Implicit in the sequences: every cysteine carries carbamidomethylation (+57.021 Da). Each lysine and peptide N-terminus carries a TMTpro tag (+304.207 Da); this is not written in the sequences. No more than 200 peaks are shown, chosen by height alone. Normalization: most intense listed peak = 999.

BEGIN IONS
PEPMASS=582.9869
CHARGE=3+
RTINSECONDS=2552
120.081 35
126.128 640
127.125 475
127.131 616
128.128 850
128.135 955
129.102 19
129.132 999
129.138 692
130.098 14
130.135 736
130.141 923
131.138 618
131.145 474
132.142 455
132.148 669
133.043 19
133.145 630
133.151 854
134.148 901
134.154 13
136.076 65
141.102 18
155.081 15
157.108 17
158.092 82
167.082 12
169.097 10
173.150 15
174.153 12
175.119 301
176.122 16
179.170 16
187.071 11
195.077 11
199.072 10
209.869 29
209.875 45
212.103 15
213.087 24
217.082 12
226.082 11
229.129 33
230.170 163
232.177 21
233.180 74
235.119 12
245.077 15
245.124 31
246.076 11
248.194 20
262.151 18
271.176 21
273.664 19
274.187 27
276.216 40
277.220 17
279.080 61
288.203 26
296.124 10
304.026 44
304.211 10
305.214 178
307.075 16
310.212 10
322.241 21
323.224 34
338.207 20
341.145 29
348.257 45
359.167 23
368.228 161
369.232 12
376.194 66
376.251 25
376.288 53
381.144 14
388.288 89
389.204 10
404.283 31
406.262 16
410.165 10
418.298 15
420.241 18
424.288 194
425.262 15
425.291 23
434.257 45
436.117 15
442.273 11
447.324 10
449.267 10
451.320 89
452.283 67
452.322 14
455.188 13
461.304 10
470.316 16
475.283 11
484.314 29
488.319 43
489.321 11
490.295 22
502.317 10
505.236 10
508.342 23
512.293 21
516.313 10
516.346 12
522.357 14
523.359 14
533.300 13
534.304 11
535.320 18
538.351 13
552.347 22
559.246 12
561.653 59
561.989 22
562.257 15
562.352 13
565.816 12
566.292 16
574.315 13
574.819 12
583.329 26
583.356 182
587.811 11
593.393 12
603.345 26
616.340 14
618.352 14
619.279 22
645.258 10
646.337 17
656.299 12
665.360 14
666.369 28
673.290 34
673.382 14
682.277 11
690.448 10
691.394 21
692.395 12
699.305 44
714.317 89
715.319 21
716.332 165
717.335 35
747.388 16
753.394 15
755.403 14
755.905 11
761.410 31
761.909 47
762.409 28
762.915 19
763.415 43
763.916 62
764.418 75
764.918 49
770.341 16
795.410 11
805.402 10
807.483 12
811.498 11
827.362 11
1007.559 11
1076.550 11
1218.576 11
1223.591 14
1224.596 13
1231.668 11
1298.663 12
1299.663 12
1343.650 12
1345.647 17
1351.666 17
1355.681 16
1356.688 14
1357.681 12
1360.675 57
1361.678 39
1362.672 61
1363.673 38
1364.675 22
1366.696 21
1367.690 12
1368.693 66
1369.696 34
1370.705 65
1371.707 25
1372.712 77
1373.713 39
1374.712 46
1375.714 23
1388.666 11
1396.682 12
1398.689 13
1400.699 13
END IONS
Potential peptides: {"FM[Oxidation]KPGGENSR": "99%"}
Chemical formula: C63[13C]14H125N17[15N]4O22S; Theoretical neutral mass: 1745.9380 Da; Matched intensity: 76%; Species: Rattus norvegicus; Neutral mass: 1745.939 Da; Order not fixed by the main ion series: M2-K3
Ion assignments: 175.119 y1+; 262.151 y2+; 376.194 y3+; 505.236 y4+; 562.257 y5+; 619.279 y6+; 716.332 y7+; 452.283 b1+; 516.313 b3++; 157.108 y1-H2O+; 158.092 y1-NH3+; 245.124 y2-NH3+; 359.167 y3-NH3+; 699.305 y7-NH3+; 565.816 y8-H2O++; 1231.668 y9-CH4SO+; 535.320 b2-CH4SO+; 424.288 a1+; 561.653 precursor-CH4SO+++; 212.103 PGG internal; 341.145 PGGE internal; 455.188 PGGEN internal; 120.081 imm F; 305.214 tag ion; 126.128 reporter; 127.125 reporter; 127.131 reporter; 128.128 reporter; 128.135 reporter; 129.132 reporter; 129.138 reporter; 130.135 reporter; 130.141 reporter; 131.138 reporter; 131.145 reporter; 132.142 reporter; 132.148 reporter; 133.145 reporter; 133.151 reporter; 134.148 reporter; 134.154 reporter; 176.122 y1+ 13C; 425.291 a1+ 13C; 561.989 precursor-CH4SO+++ 13C; 717.335 y7+ 13C

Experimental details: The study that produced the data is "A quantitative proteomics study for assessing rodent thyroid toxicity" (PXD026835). The sample was taken from Rattus norvegicus. Conditions of this sample: strain: Wistar (RjHan:WI), male; material: liver; fraction: 2. Protease: trypsin. These are HCD spectra acquired on Q Exactive HF.